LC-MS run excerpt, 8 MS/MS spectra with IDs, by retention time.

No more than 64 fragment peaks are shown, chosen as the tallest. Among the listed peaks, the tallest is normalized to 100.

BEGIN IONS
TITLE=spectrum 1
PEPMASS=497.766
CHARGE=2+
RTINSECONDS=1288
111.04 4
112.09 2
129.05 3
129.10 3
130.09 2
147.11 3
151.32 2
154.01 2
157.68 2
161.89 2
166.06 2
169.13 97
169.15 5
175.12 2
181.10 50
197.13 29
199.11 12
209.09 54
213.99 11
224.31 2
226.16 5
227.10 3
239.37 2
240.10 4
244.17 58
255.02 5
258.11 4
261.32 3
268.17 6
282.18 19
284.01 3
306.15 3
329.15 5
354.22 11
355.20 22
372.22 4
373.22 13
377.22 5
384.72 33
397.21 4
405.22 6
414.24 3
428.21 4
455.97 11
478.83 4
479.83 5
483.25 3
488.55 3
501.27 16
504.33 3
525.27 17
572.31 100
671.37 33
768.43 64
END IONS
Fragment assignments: {"147.11": "y1", "244.17": "y2", "372.22": "y3", "501.27": "y4", "572.31": "y5", "671.37": "y6", "768.43": "y7", "384.72": "y7^2", "227.10": "b2", "129.10": "y1-H2O", "130.09": "y1-NH3", "226.16": "y2-H2O", "354.22": "y3-H2O", "355.20": "y3-NH3", "209.09": "b2-H2O", "306.15": "b3-H2O", "405.22": "b4-H2O", "199.11": "a2", "169.13": "internal PV-CO", "197.13": "internal PV", "240.10": "internal EQ-H2O", "258.11": "internal EQ", "268.17": "internal PVA", "329.15": "internal AEQ", "397.21": "internal PVAE", "428.21": "internal VAEQ", "525.27": "internal PVAEQ"}
ID: EPPVAEQPK, high

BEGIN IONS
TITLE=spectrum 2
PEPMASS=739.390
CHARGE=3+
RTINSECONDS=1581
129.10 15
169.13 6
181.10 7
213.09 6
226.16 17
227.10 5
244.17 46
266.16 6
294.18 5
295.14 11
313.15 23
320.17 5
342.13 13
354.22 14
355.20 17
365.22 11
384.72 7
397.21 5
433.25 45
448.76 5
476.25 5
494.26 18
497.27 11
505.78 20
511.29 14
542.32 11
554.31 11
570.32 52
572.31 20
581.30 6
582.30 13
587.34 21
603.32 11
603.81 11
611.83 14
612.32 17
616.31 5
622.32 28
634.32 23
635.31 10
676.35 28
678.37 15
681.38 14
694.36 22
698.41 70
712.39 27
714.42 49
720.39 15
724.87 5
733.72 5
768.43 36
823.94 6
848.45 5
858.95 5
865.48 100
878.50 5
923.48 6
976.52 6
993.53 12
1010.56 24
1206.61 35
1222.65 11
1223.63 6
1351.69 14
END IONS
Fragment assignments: {"244.17": "y2", "572.31": "y5", "768.43": "y7", "384.72": "y7^2", "865.48": "y8", "433.25": "y8^2", "1206.61": "y11", "603.81": "y11^2", "823.94": "y15^2", "320.17": "b2", "570.32": "b4", "698.41": "b5", "448.76": "b7^2", "1010.56": "b8", "505.78": "b8^2", "554.31": "b9^2", "1222.65": "b10", "611.83": "b10^2", "1351.69": "b11", "676.35": "b11^2", "724.87": "b12^2", "129.10": "y1-H2O", "226.16": "y2-H2O", "354.22": "y3-H2O", "355.20": "y3-NH3", "848.45": "y8-NH3", "976.52": "y9-H2O", "681.38": "b5-NH3", "878.50": "b7-H2O", "993.53": "b8-NH3", "497.27": "b8-NH3^2", "603.32": "b10-NH3^2", "733.72": "prec-NH3^3", "213.09": "internal PD", "227.10": "internal EP", "266.16": "internal HK", "294.18": "internal PPV", "295.14": "internal PTN-H2O", "313.15": "internal PTN", "342.13": "internal PDE", "365.22": "internal PPVA", "397.21": "internal PVAE", "494.26": "internal PPVAE", "622.32": "internal PPVAEQ", "612.32": "b10^2 isotope"}
ID: RYIHKPTNPDEPPVAEQPK, high

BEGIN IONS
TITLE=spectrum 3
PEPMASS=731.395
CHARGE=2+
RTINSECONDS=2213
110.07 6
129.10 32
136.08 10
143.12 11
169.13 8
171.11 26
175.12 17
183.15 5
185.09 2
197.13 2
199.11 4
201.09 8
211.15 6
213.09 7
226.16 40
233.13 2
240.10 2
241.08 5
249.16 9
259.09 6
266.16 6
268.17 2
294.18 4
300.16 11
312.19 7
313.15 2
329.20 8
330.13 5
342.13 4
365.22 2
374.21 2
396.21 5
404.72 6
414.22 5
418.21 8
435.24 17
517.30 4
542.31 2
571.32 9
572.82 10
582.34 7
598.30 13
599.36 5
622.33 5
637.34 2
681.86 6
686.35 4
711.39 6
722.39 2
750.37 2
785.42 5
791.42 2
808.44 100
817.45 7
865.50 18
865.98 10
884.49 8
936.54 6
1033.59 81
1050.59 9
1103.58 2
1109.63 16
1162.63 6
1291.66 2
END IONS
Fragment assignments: {"175.12": "y1", "435.24": "y3", "598.30": "y4", "711.39": "y5", "808.44": "y6", "404.72": "y6^2", "936.54": "y7", "1033.59": "y8", "517.30": "y8^2", "1162.63": "y9", "1291.66": "y10", "681.86": "y11^2", "171.11": "b2", "300.16": "b3", "418.21": "y3-NH3", "791.42": "y6-NH3", "396.21": "y6-NH3^2", "637.34": "y10-H2O^2", "143.12": "a2", "722.39": "prec-H2O^2", "183.15": "internal PL-CO", "201.09": "internal AE", "211.15": "internal PL", "226.16": "internal PK", "241.08": "internal EQ[Deamidated]-H2O", "259.09": "internal EQ[Deamidated]", "330.13": "internal AEQ[Deamidated]", "374.21": "internal PLY", "599.36": "internal PKPLY", "136.08": "imm Y"}
ID: VAEQ[Deamidated]PKPLYPYR, high

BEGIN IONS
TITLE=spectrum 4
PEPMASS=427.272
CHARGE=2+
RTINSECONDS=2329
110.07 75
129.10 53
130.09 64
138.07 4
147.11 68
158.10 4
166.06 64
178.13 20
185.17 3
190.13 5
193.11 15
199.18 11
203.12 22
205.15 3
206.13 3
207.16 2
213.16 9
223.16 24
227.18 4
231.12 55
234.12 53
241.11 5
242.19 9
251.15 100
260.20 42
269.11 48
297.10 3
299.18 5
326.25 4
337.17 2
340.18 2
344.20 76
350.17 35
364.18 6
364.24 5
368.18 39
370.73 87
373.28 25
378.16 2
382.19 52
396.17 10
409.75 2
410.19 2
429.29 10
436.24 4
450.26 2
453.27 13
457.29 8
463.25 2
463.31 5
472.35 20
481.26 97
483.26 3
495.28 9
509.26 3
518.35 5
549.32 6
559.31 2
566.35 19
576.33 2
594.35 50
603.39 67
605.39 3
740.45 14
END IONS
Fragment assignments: {"147.11": "y1", "260.20": "y2", "373.28": "y3", "472.35": "y4", "603.39": "y5", "740.45": "y6", "370.73": "y6^2", "251.15": "b2", "382.19": "b3", "481.26": "b4", "594.35": "b5", "129.10": "y1-H2O", "130.09": "y1-NH3", "242.19": "y2-H2O", "364.18": "b3-H2O", "463.25": "b4-H2O", "576.33": "b5-H2O", "223.16": "a2", "453.27": "a4", "566.35": "a5", "185.17": "internal VL-CO", "199.18": "internal LI-CO", "203.12": "internal MV-CO", "213.16": "internal VL", "227.18": "internal LI", "231.12": "internal MV", "241.11": "internal HM-CO", "269.11": "internal HM", "326.25": "internal VLI", "344.20": "internal MVL", "368.18": "internal HMV", "457.29": "internal MVLI", "110.07": "imm H"}
ID: IHMVLIK, high

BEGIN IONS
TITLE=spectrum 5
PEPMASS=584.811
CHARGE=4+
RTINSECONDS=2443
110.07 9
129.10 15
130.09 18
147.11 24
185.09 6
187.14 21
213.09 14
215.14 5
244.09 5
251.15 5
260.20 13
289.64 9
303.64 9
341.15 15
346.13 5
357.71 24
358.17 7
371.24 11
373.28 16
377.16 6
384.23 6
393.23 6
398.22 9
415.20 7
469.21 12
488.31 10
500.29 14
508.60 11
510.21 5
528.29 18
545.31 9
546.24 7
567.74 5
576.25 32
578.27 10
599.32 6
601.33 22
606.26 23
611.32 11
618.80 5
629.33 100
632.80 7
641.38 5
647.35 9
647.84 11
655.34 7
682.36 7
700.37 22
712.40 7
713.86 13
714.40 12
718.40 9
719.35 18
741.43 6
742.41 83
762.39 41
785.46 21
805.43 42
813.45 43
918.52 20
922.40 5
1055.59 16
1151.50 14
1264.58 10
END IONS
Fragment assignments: {"147.11": "y1", "260.20": "y2", "373.28": "y3", "187.14": "y3^2", "488.31": "y4", "718.40": "y6", "805.43": "y7", "918.52": "y8", "528.29": "y9^2", "713.86": "y12^2", "762.39": "y13^2", "508.60": "y13^3", "215.14": "b2", "371.24": "b3", "500.29": "b4", "629.33": "b5", "742.41": "b6", "813.45": "b7", "129.10": "y1-H2O", "130.09": "y1-NH3", "647.35": "y11-H2O^2", "647.84": "y11-NH3^2", "611.32": "b5-H2O", "398.22": "b7-H2O^2", "601.33": "a5", "785.46": "a7", "185.09": "internal PD-CO", "213.09": "internal PD", "244.09": "internal DQ", "251.15": "internal HL", "341.15": "internal PDQ", "346.13": "internal TED", "415.20": "internal REE", "469.21": "internal PDQQ", "606.26": "internal PDQQH", "719.35": "internal PDQQHL", "110.07": "imm H"}
ID: TIREELAPDQQHLSTEDLIK, high

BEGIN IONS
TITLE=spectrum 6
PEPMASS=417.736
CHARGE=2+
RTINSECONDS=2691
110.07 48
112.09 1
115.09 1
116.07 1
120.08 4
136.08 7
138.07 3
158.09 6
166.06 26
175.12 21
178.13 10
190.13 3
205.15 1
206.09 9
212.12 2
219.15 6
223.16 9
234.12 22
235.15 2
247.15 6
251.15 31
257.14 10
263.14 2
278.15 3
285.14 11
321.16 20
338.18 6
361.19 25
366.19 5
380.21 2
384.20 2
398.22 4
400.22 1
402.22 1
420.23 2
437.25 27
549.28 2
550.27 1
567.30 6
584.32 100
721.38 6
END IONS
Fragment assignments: {"175.12": "y1", "338.18": "y2", "437.25": "y3", "584.32": "y4", "721.38": "y5", "361.19": "y5^2", "251.15": "b2", "398.22": "b3", "158.09": "y1-NH3", "321.16": "y2-NH3", "420.23": "y3-NH3", "567.30": "y4-NH3", "380.21": "b3-H2O", "223.16": "a2", "219.15": "internal FV-CO", "235.15": "internal VY-CO", "247.15": "internal FV", "257.14": "internal HF-CO", "263.14": "internal VY", "285.14": "internal HF", "384.20": "internal HFV", "110.07": "imm H", "112.09": "imm R-NH3", "120.08": "imm F", "136.08": "imm Y"}
ID: IHFVYR, high

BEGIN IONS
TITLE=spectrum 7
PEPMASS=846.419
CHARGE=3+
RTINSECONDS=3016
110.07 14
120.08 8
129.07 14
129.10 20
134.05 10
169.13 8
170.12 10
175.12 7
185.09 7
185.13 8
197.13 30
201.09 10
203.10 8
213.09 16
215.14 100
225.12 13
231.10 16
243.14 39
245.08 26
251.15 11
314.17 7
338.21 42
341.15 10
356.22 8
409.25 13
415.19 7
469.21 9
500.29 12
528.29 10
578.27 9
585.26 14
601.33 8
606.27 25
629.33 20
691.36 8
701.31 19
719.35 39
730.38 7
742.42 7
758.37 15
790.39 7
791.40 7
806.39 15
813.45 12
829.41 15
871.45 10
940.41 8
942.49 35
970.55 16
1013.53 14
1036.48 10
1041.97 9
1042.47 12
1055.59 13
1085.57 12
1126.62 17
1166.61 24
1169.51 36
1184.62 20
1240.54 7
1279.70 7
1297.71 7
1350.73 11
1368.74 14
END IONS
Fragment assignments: {"134.05": "y1", "701.31": "y6", "415.19": "y7^2", "1169.51": "y10", "585.26": "y10^2", "1240.54": "y11", "243.14": "b2", "356.22": "b3", "1055.59": "b9", "1184.62": "b10", "1297.71": "b11", "1368.74": "b12", "245.08": "y2-H2O", "940.41": "y8-NH3", "225.12": "b2-H2O", "338.21": "b3-H2O", "409.25": "b4-H2O", "1166.61": "b10-H2O", "1279.70": "b11-H2O", "1350.73": "b12-H2O", "215.14": "a2", "185.09": "internal PD-CO", "185.13": "internal LA", "201.09": "internal AE", "203.10": "internal ET-CO", "213.09": "internal PD", "231.10": "internal ET", "251.15": "internal HL", "314.17": "internal LAE", "341.15": "internal PDQ", "469.21": "internal PDQQ", "500.29": "internal ETIR", "606.27": "internal PDQQH", "719.35": "internal PDQQHL", "110.07": "imm H"}
ID: EILAETIREELAPDQQHLSTED, fairly high

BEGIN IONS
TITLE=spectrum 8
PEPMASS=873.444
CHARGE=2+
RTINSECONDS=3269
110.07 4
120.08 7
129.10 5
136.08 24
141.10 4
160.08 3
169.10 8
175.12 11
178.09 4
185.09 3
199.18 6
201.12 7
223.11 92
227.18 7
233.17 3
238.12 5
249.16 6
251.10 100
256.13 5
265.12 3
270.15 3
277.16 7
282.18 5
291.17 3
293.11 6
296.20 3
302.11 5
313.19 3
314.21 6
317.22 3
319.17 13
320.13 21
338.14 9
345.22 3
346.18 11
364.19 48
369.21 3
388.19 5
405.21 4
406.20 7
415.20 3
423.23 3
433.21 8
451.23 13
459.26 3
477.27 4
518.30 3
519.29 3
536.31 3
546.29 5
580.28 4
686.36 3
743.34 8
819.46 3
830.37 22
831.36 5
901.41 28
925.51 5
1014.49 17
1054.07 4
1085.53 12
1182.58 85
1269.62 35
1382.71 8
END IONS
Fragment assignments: {"175.12": "y1", "451.23": "y3", "580.28": "y4", "743.34": "y5", "830.37": "y6", "901.41": "y7", "1014.49": "y8", "1085.53": "y9", "1182.58": "y10", "1269.62": "y11", "1382.71": "y12", "251.10": "b2", "364.19": "b3", "477.27": "b4", "346.18": "b3-H2O", "459.26": "b4-H2O", "546.29": "b5-H2O", "223.11": "a2", "141.10": "internal PA-CO", "169.10": "internal PA", "185.09": "internal SP", "199.18": "internal LL-CO", "201.12": "internal LS", "227.18": "internal LL", "238.12": "internal SPA-H2O", "249.16": "internal YL-CO", "256.13": "internal SPA", "265.12": "internal YE-CO", "277.16": "internal YL", "282.18": "internal PAL", "293.11": "internal YE", "296.20": "internal LLS-H2O", "314.21": "internal LLS", "369.21": "internal LSPA", "120.08": "imm F", "136.08": "imm Y"}
ID: SYLLSPALASYEFER, high

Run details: Sample species: Homo sapiens. Fragmentation method: HCD.